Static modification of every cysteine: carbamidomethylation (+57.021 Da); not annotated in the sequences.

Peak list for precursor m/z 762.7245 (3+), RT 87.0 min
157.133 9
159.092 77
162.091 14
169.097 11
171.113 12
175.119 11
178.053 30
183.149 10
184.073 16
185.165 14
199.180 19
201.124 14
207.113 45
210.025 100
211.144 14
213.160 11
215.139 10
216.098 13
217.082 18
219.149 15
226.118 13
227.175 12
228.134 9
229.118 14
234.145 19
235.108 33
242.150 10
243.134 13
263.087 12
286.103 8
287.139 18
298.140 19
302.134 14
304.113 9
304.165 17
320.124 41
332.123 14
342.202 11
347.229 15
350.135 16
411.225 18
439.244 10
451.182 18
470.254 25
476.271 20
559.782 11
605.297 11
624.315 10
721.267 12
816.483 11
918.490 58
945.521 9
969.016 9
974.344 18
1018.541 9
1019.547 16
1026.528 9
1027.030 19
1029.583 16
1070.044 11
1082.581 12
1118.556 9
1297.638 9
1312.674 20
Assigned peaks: 207.113 = a2 | 234.145 = y2 | 235.108 = b2 | 286.103 = int(SDT-H2O) | 298.140 = int(PAE) | 304.113 = int(SDT) | 332.123 = b3-H2O | 347.229 = y3 | 350.135 = b3 | 411.225 = int(PAEL) | 451.182 = b4 | 476.271 = y4 | 816.483 = y7 | 918.490 = y16²⁺ | 945.521 = y8 | 969.016 = y17²⁺ | 1026.528 = y18²⁺ | 1027.030 = y18²⁺ iso1 | 1070.044 = y19²⁺ | 1082.581 = y9 | 1312.674 = y11
Candidate peptides:
1. FSDTPAELITEHEVQIELSK: secure
Chemical formula: C101H160N24O36
Theoretical neutral mass: 2285.1427 Da
Mass error: +3.9 ppm
Share of listed intensity explained: 34%
Cleavages seen: 11 of 19
Source protein: Glycosyltransferase (PLOB_00009608, A0ABN8QT91)
Species: Porites lobata
Precursor neutral mass: 2285.152 Da

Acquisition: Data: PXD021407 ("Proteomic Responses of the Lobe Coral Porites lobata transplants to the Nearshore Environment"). The sample was taken from Porites lobata. Conditions of this sample: material: coral fragment; extract: host S9 post-mitochondrial protein fraction, tryptic digest. Digestion of the proteins employed trypsin. Instrument = Q Exactive; fragmentation = HCD.